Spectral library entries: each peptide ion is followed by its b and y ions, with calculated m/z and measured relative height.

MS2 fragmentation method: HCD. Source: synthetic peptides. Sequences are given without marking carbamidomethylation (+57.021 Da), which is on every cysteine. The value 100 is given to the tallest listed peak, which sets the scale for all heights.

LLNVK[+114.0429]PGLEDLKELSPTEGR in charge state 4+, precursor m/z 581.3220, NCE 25
	820.93|100 y15 2+
	699.37|90 y18 3+
	280.15|39 y5 2+
	227.18|35 b2
	559.28|34 y5
	547.62|27 y15 3+
	628.33|26 y16 3+
	661.36|20 y17 3+
	687.35|19 y12 2+
	737.07|19 y19 3+
	341.22|14 b3
	682.42|14 b5
	882.50|12 b15 2+
	646.32|11 y6
	772.40|11 y14 2+
	942.00|11 y16 2+
	565.31|10 y10 2+
	341.72|9 b5 2+
	622.83|9 y11 2+
	440.29|8 b4
	462.23|8 y4
	361.18|6 y3
	232.14|5 y2
	743.89|5 y13 2+
	759.40|4 y7
	782.44|4 b13 2+
	838.98|4 b14 2+
	888.44|4 y8
	323.66|3 y6 2+
	508.77|3 y9 2+
	588.67|3 b15 3+
	597.33|2 b10 2+
	836.50|2 b7
	653.87|1 b11 2+
	949.58|1 b8

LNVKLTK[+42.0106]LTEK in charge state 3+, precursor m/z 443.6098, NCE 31
	874.52|100 y7
	501.81|64 y8 2+
	761.44|61 y6
	608.37|49 y10 2+
	377.20|39 y3
	1002.62|36 y8
	490.29|33 y4
	551.35|29 y9 2+
	228.13|25 b2
	147.11|24 y1
	660.39|23 y5
	276.16|14 y2
	455.30|9 b4
	669.43|6 b6
	839.53|6 b7
	568.38|4 b5
	327.20|2 b3
	245.65|1 y4 2+
	330.70|1 y5 2+
	381.22|1 y6 2+

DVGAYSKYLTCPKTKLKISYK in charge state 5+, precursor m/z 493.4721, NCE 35
	147.11|100 y1
	215.10|68 b2
	603.38|50 y10 2+
	872.00|41 y14 2+
	397.21|40 y3
	733.92|37 y12 2+
	707.73|36 y17 3+
	510.29|35 y4
	653.38|34 y16 3+
	790.47|28 y13 2+
	310.18|26 y2
	683.40|24 y11 2+
	581.67|17 y14 3+
	624.37|17 y15 3+
	527.31|14 y13 3+
	638.39|13 y5
	402.59|11 y10 3+
	980.61|10 y8
	490.81|9 y8 2+
	319.70|8 y5 2+
	455.94|8 y11 3+
	272.12|7 b3
	489.62|7 y12 3+
	751.47|7 y6
	199.11|6 y3 2+
	936.04|6 y15 2+
	554.86|5 y9 2+
	376.24|4 y6 2+
	750.42|4 y19 3+
	979.56|4 y16 2+
	731.41|3 y18 3+
	879.57|3 y7
	343.16|2 b4
	440.29|2 y7 2+

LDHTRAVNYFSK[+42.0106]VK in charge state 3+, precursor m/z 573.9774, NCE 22
	746.41|100 y12 2+
	677.88|96 y11 2+
	535.77|88 b9 2+
	397.22|76 b7 2+
	650.39|72 y5
	454.24|68 b8 2+
	927.49|56 y7
	803.92|52 y13 2+
	503.32|40 y4
	609.31|32 b10 2+
	813.45|28 y6
	366.18|24 b3
	627.35|24 y10 2+
	787.41|24 b13 2+
	347.69|20 b6 2+
	907.47|12 b8
	147.11|8 y1
	229.12|8 b2
	325.70|8 y5 2+
	737.88|8 b12 2+
	793.43|8 b7
	1070.54|8 b9

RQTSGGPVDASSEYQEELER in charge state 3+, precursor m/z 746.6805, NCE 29
	966.45|100 y7
	587.29|86 b6
	449.72|72 b9 2+
	803.39|62 y6
	675.33|60 y5
	898.44|60 b9
	783.41|55 b8
	1182.53|50 y9
	342.67|40 b7 2+
	485.24|40 b10 2+
	1095.50|39 y8
	1269.56|38 y10
	969.47|36 b10
	546.29|29 y4
	417.25|26 y3
	392.21|25 b8 2+
	1272.58|23 b13
	1056.51|22 b11
	175.12|20 y1
	304.16|18 y2
	528.76|14 b11 2+
	530.27|13 b5
	1455.62|13 y12
	483.73|11 y7 2+
	386.21|10 b3
	1143.54|9 b12
	1340.60|9 y11
	473.25|7 b4
	285.17|6 b2
	294.15|5 b6 2+
	846.88|5 b16 2+
	402.20|4 y6 2+
	636.79|4 b13 2+
	718.33|4 b14 2+
	591.77|2 y9 2+
	1435.64|2 b14

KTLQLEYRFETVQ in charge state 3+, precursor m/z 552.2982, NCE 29
	147.08|100 y1
	705.37|89 b11 2+
	754.91|65 b12 2+
	654.85|24 b10 2+
	246.14|5 y2
	516.80|4 b8 2+
	713.42|4 b6
	590.33|3 b9 2+
	230.15|2 b2
	471.29|2 b4
	584.38|2 b5
	1409.74|2 b11
	343.23|1 b3

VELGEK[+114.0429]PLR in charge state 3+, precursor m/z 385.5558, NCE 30
	385.26|100 y3
	229.12|23 b2
	813.46|22 y6
	175.12|20 y1
	627.39|12 y4
	756.44|9 y5
	378.72|7 y5 2+
	407.23|7 y6 2+
	288.20|6 y2
	193.13|5 y3 2+
	314.20|5 y4 2+
	463.77|5 y7 2+
	490.77|4 b8 2+
	342.20|2 b3
	399.22|1 b4
	528.27|1 b5

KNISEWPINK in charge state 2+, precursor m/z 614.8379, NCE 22
	1100.57|100 y9
	471.29|98 y4
	261.16|84 y2
	758.38|61 b6
	657.37|57 y5
	873.45|55 y7
	572.30|47 b5
	968.52|45 b8
	356.23|37 b3
	986.53|35 y8
	147.11|33 y1
	243.15|29 b2
	1082.56|20 b9
	786.41|12 y6
	443.26|10 b4
	374.24|8 y3
	428.22|8 b7 2+
	550.79|8 y9 2+
	541.79|6 b9 2+
	855.44|6 b7
	484.76|4 b8 2+

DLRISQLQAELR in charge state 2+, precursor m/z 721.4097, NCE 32
	663.90|100 y11 2+
	288.20|18 y2
	1154.62|14 b10
	944.52|8 y8
	175.12|7 y1
	1057.60|7 y9
	385.22|3 b3
	607.35|3 y10 2+
	713.39|3 b6
	954.54|3 b8
	1267.70|3 b11
	229.12|2 b2
	616.34|2 y5
	729.43|2 y6
	826.48|2 b7
	857.48|2 y7
	1025.57|2 b9
	488.28|1 y4